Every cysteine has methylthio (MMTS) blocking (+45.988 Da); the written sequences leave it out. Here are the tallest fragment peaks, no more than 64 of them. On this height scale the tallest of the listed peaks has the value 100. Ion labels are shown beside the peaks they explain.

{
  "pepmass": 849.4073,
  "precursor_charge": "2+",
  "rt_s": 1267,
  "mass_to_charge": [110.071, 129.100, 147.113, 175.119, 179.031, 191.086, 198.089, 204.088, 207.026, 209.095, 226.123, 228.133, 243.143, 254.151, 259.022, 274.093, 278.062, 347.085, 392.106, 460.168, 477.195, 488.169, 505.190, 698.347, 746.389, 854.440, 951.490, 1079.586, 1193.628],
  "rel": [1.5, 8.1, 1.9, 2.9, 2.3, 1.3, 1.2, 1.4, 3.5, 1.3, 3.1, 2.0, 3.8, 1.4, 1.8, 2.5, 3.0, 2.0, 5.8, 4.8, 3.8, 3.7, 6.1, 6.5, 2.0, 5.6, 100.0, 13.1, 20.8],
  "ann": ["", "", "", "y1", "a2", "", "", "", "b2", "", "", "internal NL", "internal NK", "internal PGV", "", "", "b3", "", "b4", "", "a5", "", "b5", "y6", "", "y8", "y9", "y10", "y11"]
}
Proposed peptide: GCANLNKPGVYSSVSR [high, 99%]
Calculated monoisotopic mass: 1696.8025 Da
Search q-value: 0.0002
Measured neutral mass: 1696.800 Da
Order not shown by the fragments: G1-C2, G9-V10, Y11-S15

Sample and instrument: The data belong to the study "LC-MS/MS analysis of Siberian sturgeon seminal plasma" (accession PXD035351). The sample comes from Acipenser baerii. The sample was digested using trypsin. Acquisition instrument: Orbitrap Exploris 480.